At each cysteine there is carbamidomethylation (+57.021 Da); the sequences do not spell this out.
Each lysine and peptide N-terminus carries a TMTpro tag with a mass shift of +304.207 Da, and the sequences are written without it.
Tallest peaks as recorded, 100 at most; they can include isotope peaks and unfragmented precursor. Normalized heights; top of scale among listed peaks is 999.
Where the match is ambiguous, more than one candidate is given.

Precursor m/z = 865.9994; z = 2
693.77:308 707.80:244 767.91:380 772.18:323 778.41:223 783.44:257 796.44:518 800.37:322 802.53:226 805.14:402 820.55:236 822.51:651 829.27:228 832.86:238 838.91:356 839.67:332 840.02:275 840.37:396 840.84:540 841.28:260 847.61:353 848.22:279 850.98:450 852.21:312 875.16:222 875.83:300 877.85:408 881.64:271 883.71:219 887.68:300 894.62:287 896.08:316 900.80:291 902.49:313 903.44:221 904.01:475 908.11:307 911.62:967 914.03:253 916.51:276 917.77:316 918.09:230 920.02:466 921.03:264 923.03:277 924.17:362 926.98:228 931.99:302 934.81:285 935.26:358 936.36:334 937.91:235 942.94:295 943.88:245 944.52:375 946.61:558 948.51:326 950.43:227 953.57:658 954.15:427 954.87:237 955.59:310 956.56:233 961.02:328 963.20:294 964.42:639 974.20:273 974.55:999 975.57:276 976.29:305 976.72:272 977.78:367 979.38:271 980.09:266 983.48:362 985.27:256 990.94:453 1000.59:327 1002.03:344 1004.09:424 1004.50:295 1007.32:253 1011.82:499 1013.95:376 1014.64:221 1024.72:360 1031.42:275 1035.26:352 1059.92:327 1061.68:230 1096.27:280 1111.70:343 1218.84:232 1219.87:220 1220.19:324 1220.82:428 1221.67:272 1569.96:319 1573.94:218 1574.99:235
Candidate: AMLSLGAGSSTK
Assignment confidence: 25%
Could also be: another sequence or form (confidence 75%)
Observed mass: 1729.984 Da
Identified fragments:
y5	783.44
y7	911.62
y8	1024.72
y9	1111.70
b5	820.55
b7	948.51
b5-H2O	802.53

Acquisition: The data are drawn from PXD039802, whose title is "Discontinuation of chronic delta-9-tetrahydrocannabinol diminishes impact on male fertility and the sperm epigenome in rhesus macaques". Sample from Macaca mulatta. Sample conditions: run type: fraction series; material: seminal fluid; mixed conditions: pre-THC, moderate THC, heavy THC and post-discontinuation samples plus pooled reference. For digestion, trypsin was used. The data come from Orbitrap Fusion. Low-resolution MS/MS; allow 0.5 m/z on fragment masses.